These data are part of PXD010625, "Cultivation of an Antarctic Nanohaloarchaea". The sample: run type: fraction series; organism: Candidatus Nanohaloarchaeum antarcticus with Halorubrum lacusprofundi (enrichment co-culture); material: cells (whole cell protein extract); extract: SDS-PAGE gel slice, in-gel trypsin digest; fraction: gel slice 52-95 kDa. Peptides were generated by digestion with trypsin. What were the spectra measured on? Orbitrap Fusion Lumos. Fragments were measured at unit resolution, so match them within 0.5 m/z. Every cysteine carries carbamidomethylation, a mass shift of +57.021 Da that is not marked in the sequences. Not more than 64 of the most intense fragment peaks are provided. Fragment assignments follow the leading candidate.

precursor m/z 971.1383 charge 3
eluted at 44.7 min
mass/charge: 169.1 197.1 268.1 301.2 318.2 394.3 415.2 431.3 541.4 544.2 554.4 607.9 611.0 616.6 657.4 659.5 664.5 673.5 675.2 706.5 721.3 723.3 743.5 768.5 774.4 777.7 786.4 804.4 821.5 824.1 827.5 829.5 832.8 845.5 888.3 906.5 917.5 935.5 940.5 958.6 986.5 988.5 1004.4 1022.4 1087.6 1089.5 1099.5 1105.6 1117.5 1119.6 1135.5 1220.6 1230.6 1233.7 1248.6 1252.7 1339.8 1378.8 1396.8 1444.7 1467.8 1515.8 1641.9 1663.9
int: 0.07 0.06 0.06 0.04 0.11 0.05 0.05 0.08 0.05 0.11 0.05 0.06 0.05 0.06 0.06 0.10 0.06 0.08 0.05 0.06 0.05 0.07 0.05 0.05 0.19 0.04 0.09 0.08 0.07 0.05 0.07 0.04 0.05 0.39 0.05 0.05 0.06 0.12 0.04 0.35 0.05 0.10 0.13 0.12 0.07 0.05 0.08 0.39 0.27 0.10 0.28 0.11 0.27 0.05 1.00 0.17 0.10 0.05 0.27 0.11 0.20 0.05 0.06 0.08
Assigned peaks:
431.3,y4
659.5,y6
774.4,y7
845.5,y8
958.6,y9
1105.6,y10
1252.7,y11
1339.8,y12
1396.8,y13
1467.8,y14
1663.9,y16
832.8,y16^2
804.4,b7
935.5,b8
1022.4,b9
1135.5,b10
1248.6,b11
673.5,b12^2
1444.7,b13
1515.8,b14
301.2,y3-NH3
827.5,y8-H2O
940.5,y9-H2O
1087.6,y10-H2O
1378.8,y13-H2O
917.5,b8-H2O
1004.4,b9-H2O
1117.5,b10-H2O
1230.6,b11-H2O
1641.9,b16-H2O
821.5,b16-H2O^2
1220.6,a11
318.2,y3 or b3
Putative peptide: EMGYGEHMSLLPVAGSFFLADDLLNGK
Confidence in the match: 0.98
Mods: none
Chemical formula: C131H199N31O40S2
Share of listed intensity explained: 75%
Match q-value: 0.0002
Precursor neutral mass: 2910.393 Da
Order taken from the database: E1-H7, D22-L23, L24-K27